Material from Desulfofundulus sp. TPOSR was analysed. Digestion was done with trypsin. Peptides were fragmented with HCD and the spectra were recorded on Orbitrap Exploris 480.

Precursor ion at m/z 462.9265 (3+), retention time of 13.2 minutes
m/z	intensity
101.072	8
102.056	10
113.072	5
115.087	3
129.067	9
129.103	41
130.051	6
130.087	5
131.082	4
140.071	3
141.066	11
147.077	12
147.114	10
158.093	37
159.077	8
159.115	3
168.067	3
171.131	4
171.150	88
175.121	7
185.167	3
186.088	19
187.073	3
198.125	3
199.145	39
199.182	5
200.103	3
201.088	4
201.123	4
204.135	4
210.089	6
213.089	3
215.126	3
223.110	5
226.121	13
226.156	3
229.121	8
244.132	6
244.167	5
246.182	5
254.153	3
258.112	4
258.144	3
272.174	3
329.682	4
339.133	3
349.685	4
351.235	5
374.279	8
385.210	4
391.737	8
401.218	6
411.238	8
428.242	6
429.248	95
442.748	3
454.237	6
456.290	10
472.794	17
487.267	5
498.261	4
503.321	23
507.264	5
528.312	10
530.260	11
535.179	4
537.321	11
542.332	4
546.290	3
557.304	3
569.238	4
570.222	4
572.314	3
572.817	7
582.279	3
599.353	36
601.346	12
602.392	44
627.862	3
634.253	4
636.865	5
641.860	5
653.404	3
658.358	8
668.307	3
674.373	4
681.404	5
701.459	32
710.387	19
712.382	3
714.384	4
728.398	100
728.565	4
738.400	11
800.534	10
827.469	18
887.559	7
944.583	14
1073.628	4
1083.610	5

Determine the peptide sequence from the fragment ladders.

The neutral mass is 1385.758 Da for the 3+ precursor at m/z 462.9265.

y ladder (C-terminus first), start = water + proton (19.018):
y1 147.114: +128.096 = K
y2 246.182: +99.068 = V
y3 374.279: +128.097 = K
y4 503.321: +129.042 = E
y5 602.392: +99.071 = V
y6 701.459: +99.067 = V
y7 800.534: +99.075 = V
y8 887.559: +87.025 = S
y9 944.583: +57.024 = G
y10 1073.628: +129.045 = E
From the last y ion to the intact peptide (MH+): 313.14 = a gap of unknown composition

Sequence with mass gaps: [gap 313.14]EGSVVVEKVK.

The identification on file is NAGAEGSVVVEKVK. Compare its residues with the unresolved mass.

313.14 Da is NAGA, whose residues add up to 313.139.
Total: 1385.751 Da calculated, 1385.758 Da from the precursor.

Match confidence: very high
Peak assignments:
147.114 y1
246.182 y2
374.279 y3
503.321 y4
602.392 y5
701.459 y6
351.235 y6^2
800.534 y7
887.559 y8
944.583 y9
472.794 y9^2
1073.628 y10
537.321 y10^2
601.346 y12^2
636.865 y13^2
186.088 b2
129.103 y1-H2O
130.087 y1-NH3
528.312 y10-H2O^2
627.862 y13-H2O^2
569.238 b7-H2O
570.222 b7-NH3
668.307 b8-H2O
158.093 a2
200.103 int. AGA
226.121 int. GSV-H2O
244.132 int. GSV
258.112 int. GAE
102.056 immonium E